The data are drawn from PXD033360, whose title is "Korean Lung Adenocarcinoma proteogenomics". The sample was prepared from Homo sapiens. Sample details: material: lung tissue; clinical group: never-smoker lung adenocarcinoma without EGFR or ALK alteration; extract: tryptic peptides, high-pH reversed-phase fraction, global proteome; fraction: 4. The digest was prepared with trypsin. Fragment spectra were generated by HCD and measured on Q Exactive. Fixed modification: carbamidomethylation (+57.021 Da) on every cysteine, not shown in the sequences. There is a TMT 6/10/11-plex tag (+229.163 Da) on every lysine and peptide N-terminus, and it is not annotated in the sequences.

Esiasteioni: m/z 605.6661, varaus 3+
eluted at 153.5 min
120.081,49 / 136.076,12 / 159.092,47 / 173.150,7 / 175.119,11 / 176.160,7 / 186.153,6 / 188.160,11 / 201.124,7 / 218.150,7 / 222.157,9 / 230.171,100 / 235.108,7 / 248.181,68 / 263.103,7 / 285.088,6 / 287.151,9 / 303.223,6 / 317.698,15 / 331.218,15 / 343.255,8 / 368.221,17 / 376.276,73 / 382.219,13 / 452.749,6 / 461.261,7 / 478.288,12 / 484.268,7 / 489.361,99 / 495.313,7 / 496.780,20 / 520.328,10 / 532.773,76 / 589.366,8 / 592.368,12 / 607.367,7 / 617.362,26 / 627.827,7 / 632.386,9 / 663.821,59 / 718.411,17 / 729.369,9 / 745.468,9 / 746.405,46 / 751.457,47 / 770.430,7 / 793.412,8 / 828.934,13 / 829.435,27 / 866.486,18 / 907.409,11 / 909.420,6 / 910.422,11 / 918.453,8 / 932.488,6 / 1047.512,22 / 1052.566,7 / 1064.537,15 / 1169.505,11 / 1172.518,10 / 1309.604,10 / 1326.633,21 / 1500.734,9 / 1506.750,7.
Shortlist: {"TFREWDFDLK": "99%"}
Modified residues: only the fixed ones
Elemental formula: C80[13C]8H129N17[15N]2O22
Error: -0.2 ppm
Intensity explained: 64%
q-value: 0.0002
Neutral mass: 1813.976 Da
Residues the ladder does not order: F7-D8
Explained peaks:
ion	m/z
immonium F	120.081
immonium W	159.092
cleaved tag	230.171
int. DF-CO	235.108
int. DF	263.103
a1	303.223
b3²⁺	317.698
b1	331.218
y1	376.276
b4²⁺	382.219
b2	478.288
y2	489.361
b6²⁺	532.773
b3-NH3	617.362
b8²⁺	663.821
b4-NH3	746.405
y4	751.457
y5	866.486
b5-NH3	932.488
b6-NH3	1047.512
y6	1052.566
b6	1064.537
b8-NH3	1309.604
b8	1326.633